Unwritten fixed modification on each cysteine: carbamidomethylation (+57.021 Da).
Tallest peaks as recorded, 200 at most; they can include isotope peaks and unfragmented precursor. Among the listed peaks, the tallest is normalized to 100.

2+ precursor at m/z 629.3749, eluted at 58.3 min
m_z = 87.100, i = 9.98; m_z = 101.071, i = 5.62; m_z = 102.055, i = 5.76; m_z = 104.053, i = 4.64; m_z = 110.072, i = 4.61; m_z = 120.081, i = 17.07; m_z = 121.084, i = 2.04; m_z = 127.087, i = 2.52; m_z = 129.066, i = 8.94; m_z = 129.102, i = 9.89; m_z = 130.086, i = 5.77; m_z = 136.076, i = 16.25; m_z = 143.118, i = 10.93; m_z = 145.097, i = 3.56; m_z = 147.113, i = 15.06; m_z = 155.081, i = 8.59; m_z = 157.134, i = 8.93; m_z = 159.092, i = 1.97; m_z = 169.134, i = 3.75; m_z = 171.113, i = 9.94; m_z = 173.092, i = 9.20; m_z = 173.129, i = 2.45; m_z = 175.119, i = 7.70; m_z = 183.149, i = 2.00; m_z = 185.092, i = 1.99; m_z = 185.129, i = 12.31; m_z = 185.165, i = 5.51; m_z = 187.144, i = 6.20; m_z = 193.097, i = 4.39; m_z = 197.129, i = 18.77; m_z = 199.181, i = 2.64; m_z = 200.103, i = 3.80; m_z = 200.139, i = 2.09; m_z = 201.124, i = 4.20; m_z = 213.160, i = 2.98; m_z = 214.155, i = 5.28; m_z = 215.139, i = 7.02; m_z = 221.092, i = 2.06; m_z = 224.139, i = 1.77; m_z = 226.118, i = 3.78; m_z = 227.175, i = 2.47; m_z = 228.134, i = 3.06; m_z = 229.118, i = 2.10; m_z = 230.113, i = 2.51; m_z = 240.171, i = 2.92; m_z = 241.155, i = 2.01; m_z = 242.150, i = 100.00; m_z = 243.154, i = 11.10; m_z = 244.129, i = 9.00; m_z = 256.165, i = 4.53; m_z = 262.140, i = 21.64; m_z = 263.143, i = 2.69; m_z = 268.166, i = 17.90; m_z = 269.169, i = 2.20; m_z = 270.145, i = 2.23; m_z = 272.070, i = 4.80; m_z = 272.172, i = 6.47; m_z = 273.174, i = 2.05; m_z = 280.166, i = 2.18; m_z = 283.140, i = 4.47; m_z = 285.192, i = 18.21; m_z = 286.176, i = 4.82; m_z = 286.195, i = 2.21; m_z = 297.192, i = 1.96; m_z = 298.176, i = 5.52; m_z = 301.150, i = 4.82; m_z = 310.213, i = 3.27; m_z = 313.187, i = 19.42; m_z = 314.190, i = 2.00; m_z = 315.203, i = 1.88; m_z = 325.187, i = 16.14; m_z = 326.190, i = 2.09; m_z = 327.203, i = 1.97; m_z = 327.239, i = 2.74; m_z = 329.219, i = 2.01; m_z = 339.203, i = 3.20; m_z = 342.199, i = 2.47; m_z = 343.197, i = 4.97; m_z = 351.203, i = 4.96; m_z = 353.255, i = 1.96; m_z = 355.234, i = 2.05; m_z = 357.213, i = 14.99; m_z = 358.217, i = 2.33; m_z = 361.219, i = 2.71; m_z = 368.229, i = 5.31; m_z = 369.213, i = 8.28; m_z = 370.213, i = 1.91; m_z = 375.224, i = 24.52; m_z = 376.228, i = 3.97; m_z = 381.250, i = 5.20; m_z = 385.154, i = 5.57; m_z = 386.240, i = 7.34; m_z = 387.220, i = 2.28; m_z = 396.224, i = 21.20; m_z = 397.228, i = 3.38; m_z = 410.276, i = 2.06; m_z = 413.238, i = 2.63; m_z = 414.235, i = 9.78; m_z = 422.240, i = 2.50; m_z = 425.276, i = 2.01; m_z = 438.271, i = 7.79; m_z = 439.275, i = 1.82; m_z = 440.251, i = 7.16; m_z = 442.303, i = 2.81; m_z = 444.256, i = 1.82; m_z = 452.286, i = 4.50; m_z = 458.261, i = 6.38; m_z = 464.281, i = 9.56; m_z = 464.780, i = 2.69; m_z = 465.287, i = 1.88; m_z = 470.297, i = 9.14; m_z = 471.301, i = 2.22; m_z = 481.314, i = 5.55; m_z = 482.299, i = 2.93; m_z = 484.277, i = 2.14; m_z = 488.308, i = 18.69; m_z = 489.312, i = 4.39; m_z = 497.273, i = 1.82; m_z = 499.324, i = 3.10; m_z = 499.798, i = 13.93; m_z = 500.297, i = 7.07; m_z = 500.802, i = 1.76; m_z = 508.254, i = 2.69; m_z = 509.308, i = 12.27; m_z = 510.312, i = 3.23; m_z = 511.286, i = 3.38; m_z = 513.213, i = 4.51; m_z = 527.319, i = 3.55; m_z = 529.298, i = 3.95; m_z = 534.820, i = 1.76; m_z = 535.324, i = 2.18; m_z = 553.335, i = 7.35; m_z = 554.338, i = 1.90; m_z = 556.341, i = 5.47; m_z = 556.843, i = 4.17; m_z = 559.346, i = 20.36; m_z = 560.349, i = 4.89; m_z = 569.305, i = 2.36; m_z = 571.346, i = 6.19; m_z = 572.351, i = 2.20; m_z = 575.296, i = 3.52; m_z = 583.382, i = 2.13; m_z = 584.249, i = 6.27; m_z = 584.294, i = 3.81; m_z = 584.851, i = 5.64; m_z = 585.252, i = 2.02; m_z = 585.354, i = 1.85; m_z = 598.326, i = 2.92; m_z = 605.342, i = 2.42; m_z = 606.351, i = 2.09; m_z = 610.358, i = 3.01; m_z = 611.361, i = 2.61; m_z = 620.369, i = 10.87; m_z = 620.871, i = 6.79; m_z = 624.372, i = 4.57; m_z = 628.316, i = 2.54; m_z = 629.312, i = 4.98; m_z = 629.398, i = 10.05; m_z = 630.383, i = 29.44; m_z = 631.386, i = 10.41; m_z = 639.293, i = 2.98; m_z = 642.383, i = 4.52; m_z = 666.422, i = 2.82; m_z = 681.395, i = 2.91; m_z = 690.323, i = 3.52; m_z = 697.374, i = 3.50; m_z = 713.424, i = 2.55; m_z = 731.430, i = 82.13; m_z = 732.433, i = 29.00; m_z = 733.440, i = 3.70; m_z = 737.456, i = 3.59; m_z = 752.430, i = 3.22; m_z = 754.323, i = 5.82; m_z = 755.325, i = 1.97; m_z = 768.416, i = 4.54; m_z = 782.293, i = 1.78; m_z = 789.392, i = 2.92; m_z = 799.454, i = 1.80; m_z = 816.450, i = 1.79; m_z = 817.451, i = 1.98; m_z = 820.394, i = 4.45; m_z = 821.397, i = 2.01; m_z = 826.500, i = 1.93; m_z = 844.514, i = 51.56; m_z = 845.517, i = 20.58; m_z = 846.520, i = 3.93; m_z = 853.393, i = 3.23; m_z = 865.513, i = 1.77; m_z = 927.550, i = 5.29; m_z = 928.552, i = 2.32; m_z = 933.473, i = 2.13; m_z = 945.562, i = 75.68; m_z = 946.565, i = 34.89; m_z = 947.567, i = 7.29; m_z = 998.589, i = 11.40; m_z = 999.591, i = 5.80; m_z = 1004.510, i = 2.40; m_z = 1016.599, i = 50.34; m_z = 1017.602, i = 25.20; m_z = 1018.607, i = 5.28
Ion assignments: a2 (101.071); b2 (129.066); y1-H2O (129.102); y1-NH3 (130.086); GL-CO internal (143.118); AT-CO internal (145.097); y1 (147.113); AT-H2O internal (155.081); LA-CO internal (157.134); GL internal (171.113); AT internal (173.092); LA internal (185.129); TL-CO internal (187.144); TL-H2O internal (197.129); LL-CO internal (199.181); LD-CO internal (201.124); a3 (214.155); TL internal (215.139); b3-H2O (224.139); LL internal (227.175); LD internal (229.118); b3 (242.150); b3 13C (243.154); y2-H2O (244.129); AAL internal (256.165); y2 (262.140); y2 13C (263.143); LAT-H2O internal (268.166); LAT-H2O internal 13C (269.169); a4 (285.192); LAT internal (286.176); a4 13C (286.195); b4 (313.187); b4 13C (314.190); GLAT internal (343.197); y3-H2O (357.213); y3-H2O 13C (358.217); y3 (375.224); y3 13C (376.228); a5 (386.240); b5-H2O (396.224); b5-H2O 13C (397.228); ALLD internal (413.238); b5 (414.235); y9-H2O++ (464.281); y9-H2O++ 13C (464.780); y9-H2O++ 13C2 (465.287); y4-H2O (470.297); y4-H2O 13C (471.301); y4 (488.308); y4 13C (489.312); a6 (499.324); y10-H2O++ (499.798); y10-H2O++ 13C (500.297); y10-H2O++ 13C2 (500.802); b6-H2O (509.308); b6-H2O 13C (510.312); b6 (527.319); y11-H2O++ (556.341); y11-H2O++ 13C (556.843); y5 (559.346); y5 13C (560.349); y12-H2O++ (584.851); y12-H2O++ 13C (585.354); b7-H2O (610.358); prec-H2O++ (620.369); prec-H2O++ 13C (620.871); b8-H2O (681.395); y7-H2O (713.424); y7 (731.430); y7 13C (732.433); y7 13C2 (733.440); b9-H2O (752.430); y8-H2O (826.500); y8 (844.514); y8 13C (845.517); y8 13C2 (846.520); b10-H2O (865.513); y9-H2O (927.550); y9-H2O 13C (928.552); y9 (945.562); y9 13C (946.565); y9 13C2 (947.567); y10-H2O (998.589); y10-H2O 13C (999.591); y10 (1016.599); y10 13C (1017.602); y10 13C2 (1018.607)
Peptide: AGLATLTAALLDK
Est. probability: 0.99
Competing matches: n/a
Formula: C56H100N14O18 | Error: +1.0 ppm | Explained intensity: 69% | Organism: Cupriavidus necator | Residues the ladder does not order: A1-G2, T7-A8

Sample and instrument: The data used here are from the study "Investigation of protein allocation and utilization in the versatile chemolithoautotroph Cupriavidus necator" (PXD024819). The sample originates from Cupriavidus necator H16. Recorded for this sample: strain: H16 (DSM 428); genome: GCA_000009285.2; material: whole cells; setting: chemostat steady state; medium: minimal medium, ammonium limitation (fructose carbon source); dilution rate: 0.25 per hour. The digest was prepared with trypsin. Recorded with HCD fragmentation (instrument: Q Exactive HF).